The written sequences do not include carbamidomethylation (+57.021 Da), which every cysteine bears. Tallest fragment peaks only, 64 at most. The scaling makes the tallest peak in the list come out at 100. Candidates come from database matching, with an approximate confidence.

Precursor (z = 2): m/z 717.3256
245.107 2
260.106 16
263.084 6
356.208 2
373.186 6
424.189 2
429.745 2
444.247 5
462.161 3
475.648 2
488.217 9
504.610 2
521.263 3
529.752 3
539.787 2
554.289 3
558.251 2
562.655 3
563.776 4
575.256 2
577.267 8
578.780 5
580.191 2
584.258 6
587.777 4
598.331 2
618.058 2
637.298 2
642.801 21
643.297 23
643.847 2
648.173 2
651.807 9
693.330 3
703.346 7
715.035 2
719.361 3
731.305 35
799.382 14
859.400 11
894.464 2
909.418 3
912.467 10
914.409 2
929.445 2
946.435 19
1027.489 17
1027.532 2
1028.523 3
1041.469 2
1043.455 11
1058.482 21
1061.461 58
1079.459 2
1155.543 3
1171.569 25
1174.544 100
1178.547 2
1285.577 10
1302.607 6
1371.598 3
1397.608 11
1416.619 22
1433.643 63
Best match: MQIDSKPEELDE
Certainty: 0.99
PTMs: none
Elemental formula: C59H96N14O25S
Monoisotopic mass: 1432.6392 Da
Error: -1.8 ppm
Matched intensity: 76%
Bond coverage: 9 of 11
Protein: Chaperone protein ClpB (clpB, Q9A9T4)
Location: 403-414
Protein's organism: Caulobacter vibrioides
Explained peaks: 263.08 y2, 731.31 y6, 859.40 y7, 946.44 y8, 1061.46 y9, 1174.54 y10, 587.78 y10²⁺, 1302.61 y11, 651.81 y11²⁺, 260.11 b2, 373.19 b3, 488.22 b4, 575.26 b5, 703.35 b6, 929.45 b8, 1058.48 b9, 529.75 b9²⁺, 1171.57 b10, 1043.46 y9-H2O, 578.78 y10-H2O²⁺, 1285.58 y11-NH3, 642.80 y11-H2O²⁺, 643.30 y11-NH3²⁺, 1041.47 b9-NH3, 1433.64 parent, 444.25 internal IDSK, 584.26 internal PEELD

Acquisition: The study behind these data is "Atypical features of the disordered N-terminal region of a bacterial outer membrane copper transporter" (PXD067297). Derived from Caulobacter vibrioides NA1000. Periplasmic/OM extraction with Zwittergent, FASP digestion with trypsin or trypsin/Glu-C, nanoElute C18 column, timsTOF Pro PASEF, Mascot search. The sample: strain: NA1000; medium: PYE. Digestion was done with trypsin. For these measurements the instrument was timsTOF Pro.